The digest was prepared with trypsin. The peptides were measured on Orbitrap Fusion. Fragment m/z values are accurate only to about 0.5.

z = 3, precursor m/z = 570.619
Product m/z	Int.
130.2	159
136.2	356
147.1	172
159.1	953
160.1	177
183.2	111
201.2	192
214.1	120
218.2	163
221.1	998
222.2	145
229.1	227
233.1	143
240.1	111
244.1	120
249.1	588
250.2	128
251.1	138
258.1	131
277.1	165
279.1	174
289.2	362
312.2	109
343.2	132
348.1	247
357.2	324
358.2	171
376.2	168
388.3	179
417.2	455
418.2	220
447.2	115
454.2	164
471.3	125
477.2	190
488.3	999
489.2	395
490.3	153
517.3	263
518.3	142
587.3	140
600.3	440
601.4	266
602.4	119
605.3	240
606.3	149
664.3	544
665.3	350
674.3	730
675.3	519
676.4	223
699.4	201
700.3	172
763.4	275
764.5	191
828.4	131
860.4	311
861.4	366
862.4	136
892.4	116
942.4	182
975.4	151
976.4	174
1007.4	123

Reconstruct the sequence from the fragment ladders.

In neutral form, the 3+ precursor at m/z 570.619 has a mass of 1708.835 Da.

Beginning at water plus a proton (19.018), read the y ions from the C-terminus:
y1 147.1: +128.1 = K/Q
y2 218.2: +71.1 = A
y3 289.2: +71.0 = A
y4 388.3: +99.1 = V
y5 517.3: +129.0 = E
y6 664.3: +147.0 = a mass that would fit F, or M(+15.99)
y7 763.4: +99.1 = V
y8 892.4: +129.0 = E
What is left from the last y ion to MH+: 817.4 = a stretch of undetermined residues

Start at 1.007 (a proton) and follow the b series from the N-terminus:
b2 249.1: +248.1 = possibly F + T, or M(+15.99) + T
b3 348.1: +99.0 = V
b4 477.2: +129.1 = E
b5 605.3: +128.1 = K/Q

Across the two ladders, b 605.3 to the complement of y 892.4: 213.1 = possibly G + R, or N + V

Result: [gap 248.1]VE(K/Q)[gap 213.1]EV[gap 147.0]EVAA(K/Q), incomplete where a mass is shown.

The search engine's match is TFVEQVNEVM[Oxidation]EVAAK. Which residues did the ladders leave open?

TF accounts for the 248.1 gap (calc. 248.116).
VN accounts for the 213.1 gap (calc. 213.111).
M[Oxidation] accounts for the 147.0 gap (calc. 147.035).
Whole peptide: calculated 1708.834 Da, measured 1708.835.

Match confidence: 0.99
Annotation: {"y1": 147.1, "y2": 218.2, "y3": 289.2, "y4": 388.3, "y5": 517.3, "y6": 664.3, "y7": 763.4, "y8": 892.4, "y8++": 447.2, "b2": 249.1, "b3": 348.1, "b4": 477.2, "b5": 605.3, "b5-H2O": 587.3, "a2": 221.1}